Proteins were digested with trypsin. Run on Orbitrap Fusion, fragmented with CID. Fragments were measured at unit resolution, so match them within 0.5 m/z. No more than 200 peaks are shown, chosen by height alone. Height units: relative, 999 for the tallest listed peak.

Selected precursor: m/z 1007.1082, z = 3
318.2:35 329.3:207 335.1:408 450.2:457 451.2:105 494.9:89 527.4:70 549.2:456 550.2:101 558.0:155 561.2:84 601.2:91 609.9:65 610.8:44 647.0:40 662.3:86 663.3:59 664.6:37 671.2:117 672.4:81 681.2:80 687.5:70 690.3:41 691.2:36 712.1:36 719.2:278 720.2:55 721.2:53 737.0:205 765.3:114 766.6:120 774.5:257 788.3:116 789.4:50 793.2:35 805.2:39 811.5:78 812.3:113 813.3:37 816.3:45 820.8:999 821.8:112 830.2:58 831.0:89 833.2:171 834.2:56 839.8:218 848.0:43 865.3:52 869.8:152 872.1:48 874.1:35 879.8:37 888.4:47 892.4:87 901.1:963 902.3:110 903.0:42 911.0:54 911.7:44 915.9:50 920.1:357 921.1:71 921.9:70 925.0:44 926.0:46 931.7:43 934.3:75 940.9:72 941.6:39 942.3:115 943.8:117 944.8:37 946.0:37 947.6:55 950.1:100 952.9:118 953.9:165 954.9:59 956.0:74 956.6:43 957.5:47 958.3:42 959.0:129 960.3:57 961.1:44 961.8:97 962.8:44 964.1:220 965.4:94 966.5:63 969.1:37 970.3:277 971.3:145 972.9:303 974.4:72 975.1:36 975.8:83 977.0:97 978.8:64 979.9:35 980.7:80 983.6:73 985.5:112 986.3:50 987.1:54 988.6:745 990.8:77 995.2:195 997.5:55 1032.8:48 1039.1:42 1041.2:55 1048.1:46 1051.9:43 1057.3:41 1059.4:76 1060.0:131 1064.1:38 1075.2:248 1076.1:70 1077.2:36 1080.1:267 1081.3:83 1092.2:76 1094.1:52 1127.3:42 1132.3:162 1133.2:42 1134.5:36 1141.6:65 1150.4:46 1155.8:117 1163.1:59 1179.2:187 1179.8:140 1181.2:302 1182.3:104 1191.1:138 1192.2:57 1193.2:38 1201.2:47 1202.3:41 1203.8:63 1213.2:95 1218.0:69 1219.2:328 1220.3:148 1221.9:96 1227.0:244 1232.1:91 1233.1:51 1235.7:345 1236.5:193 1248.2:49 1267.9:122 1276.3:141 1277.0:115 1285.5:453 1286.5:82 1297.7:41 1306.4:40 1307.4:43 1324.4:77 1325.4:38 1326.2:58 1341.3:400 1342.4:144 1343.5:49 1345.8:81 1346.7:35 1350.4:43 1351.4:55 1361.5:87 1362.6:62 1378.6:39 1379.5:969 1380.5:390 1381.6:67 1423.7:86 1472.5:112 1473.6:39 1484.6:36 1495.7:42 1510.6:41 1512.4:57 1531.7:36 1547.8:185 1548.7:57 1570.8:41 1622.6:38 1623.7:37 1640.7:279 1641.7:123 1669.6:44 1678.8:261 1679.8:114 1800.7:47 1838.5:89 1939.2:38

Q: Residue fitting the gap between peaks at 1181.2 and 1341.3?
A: Delta = 160.1; match: cysteine (C) with carbamidomethylation (residue mass 160.0).

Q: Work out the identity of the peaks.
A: 335.1 (y(2) +C[Carbamidomethyl]R); 450.2 (y(3) +D); 549.2 (y(4) +V); 662.3 (y(5) +I); 719.2 (y(6) +G); 833.2 (y(7) +N); 1080.1 (y(9) +C[Carbamidomethyl]S); 1181.2 (y(10) +T); 1341.3 (y(11) +C[Carbamidomethyl]); 671.2 (y(11)^2); 1472.5 (y(12) +M); 737.0 (y(12)^2); 1640.7 (y(14) +PA); 820.8 (y(14)^2); 972.9 (y(17)^2 +GSC[Carbamidomethyl]); 1060.0 (y(19)^2 +SS); 1345.8 (y(24)^2); 788.3 (b(5)); 988.6 (b(7) +LS); 1075.2 (b(8) +S); 1132.3 (b(9) +G); 1219.2 (b(10) +S); 1379.5 (b(11) +C[Carbamidomethyl]); 774.5 (b(13)^2 +PA); 839.8 (b(14)^2 +M); 1838.5 (b(15) +C[Carbamidomethyl]); 1179.8 (b(20)^2); 1235.7 (b(21)^2 +I); 1285.5 (b(22)^2 +V); 1361.5 (b(11)-H2O); 765.3 (b(13)-H2O^2); 831.0 (b(14)-H2O^2); 1227.0 (b(21)-H2O^2); 901.1 (y(15)^2 or b(6)); 920.1 (y(8) or b(15)^2); 970.3 (b(16)^2 or b(7)-H2O); 451.2 (y(3) M+1); 550.2 (y(4) M+1); 720.2 (y(6) M+1); 789.4 (b(5) M+1); 834.2 (y(7) M+1); 1076.1 (b(8) M+1); 1081.3 (y(9) M+1); 1133.2 (b(9) M+1); 1182.3 (y(10) M+1); 1220.3 (b(10) M+1); 1342.4 (y(11) M+1); 1362.6 (b(11)-H2O M+1); 1380.5 (b(11) M+1); 1473.6 (y(12) M+1); 1641.7 (y(14) M+1)

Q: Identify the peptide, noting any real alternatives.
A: [TMT6plex]-VPTC[Carbamidomethyl]TLSSGSC[Carbamidomethyl]PAMC[Carbamidomethyl]TC[Carbamidomethyl]SNGIVDC[Carbamidomethyl]R 99%

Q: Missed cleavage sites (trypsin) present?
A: It has none.

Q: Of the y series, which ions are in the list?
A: y2, y3, y4, y5, y6, y7, y9, y10, y11, y12, y14, y17, y19 and y24.

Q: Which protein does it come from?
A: Slit homolog 1 protein (SLIT1, O75093), residues 272 to 296.